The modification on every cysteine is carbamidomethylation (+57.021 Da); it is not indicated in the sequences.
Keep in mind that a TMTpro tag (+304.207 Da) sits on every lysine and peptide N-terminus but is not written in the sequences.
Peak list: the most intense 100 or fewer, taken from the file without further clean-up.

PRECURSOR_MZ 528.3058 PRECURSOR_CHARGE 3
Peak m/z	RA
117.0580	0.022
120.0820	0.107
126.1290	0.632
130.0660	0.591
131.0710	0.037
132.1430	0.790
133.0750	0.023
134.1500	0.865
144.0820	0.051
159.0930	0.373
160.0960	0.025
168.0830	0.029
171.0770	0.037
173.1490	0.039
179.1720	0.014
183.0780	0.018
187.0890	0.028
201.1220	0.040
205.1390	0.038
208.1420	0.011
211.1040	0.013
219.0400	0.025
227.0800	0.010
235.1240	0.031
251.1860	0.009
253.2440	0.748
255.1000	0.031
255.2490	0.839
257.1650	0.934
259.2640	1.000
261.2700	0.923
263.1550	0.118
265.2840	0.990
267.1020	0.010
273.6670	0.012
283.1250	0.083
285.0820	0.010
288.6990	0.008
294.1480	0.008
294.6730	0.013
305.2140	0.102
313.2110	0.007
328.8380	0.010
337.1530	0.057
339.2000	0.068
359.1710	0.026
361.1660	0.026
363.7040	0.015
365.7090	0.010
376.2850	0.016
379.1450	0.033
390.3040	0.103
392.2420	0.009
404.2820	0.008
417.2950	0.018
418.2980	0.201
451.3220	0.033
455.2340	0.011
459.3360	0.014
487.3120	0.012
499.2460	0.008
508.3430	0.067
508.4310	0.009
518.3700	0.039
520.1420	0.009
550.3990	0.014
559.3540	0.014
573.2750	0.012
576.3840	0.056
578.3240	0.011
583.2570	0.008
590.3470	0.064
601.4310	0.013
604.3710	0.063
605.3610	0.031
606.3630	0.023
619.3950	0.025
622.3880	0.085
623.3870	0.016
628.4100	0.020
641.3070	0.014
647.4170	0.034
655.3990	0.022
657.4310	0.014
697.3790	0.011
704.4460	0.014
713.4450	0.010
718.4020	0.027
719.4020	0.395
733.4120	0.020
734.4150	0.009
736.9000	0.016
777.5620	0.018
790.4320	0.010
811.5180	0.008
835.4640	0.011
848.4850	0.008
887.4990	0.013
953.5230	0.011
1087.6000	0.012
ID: LWDLENGK
Certainty: firm, 98%
Modified residues: only the fixed ones; Monoisotopic mass: 1581.9012 Da; Share of listed intensity explained: 33%; Measured neutral mass: 1581.896 Da; Order not shown by the fragments: L4-E5
Peak annotations:
126.1290  reporter ion
132.1430  reporter ion
134.1500  reporter ion
159.0930  imm(W)
160.0960  imm(W) M+1
305.2140  whole tag
390.3040  a1+
418.2980  b1+
451.3220  y1+
508.3430  y2+
576.3840  a2+
604.3710  b2+
605.3610  y3-NH3+
606.3630  y3-NH3+ M+1
622.3880  y3+
623.3870  y3+ M+1
719.4020  b3+
733.4120  y4-H2O+
734.4150  y4-H2O+ M+1

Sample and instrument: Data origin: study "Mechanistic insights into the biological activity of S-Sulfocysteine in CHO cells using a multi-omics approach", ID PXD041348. Taxonomy: Cricetulus griseus. Sample conditions: run type: fraction series; strain: CHO-K1 GS; material: cells; extract: tryptic peptides, high pH reversed-phase fraction; fraction: fraction 3. Proteins were subjected to digestion with trypsin. MS/MS acquired on timsTOF Pro.